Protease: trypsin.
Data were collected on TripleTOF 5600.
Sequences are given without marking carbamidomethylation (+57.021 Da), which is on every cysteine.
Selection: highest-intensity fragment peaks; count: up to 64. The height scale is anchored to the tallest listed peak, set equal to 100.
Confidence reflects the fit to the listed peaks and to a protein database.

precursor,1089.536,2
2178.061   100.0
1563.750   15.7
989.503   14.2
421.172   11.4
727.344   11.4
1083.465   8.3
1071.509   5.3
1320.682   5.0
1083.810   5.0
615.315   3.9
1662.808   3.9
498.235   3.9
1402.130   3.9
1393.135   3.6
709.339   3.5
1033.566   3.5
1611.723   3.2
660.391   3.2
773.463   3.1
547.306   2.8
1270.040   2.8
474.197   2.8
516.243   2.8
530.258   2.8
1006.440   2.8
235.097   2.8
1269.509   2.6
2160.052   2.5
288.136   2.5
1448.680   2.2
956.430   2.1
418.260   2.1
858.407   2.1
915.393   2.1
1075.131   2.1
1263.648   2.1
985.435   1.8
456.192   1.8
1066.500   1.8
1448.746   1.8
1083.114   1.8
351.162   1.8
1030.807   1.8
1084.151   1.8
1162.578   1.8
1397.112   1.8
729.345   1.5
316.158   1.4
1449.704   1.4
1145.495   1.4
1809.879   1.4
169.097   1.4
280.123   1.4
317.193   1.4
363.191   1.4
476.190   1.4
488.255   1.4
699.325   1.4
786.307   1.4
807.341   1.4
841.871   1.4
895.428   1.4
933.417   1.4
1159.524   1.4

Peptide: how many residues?
Peptide length = 20 residues.

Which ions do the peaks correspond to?
- 351.162: b4-H2O
- 418.260: y4
- 498.235: b5-H2O
- 516.243: b5
- 530.258: int. PAFVD
- 547.306: y5
- 615.315: b6
- 660.391: y6
- 773.463: y7
- 858.407: b8
- 989.503: y18++
- 1033.566: y9
- 1145.495: b11
- 1263.648: y11
- 1320.682: y12
- 1448.746: y13
- 1563.750: y14
- 1662.808: y15
- 1809.879: y16
- 2178.061: precursor

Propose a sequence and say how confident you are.
- EAPAFVDQGTEMEILETGIK (very high)

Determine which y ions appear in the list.
y4, y5, y6, y7, y9, y11, y12, y13, y14, y15, y16 and y18.

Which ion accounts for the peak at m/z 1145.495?
The peak at m/z 1145.495 comes from b11, that is, the first 11 residues (EAPAFVDQGTE), charge 1+.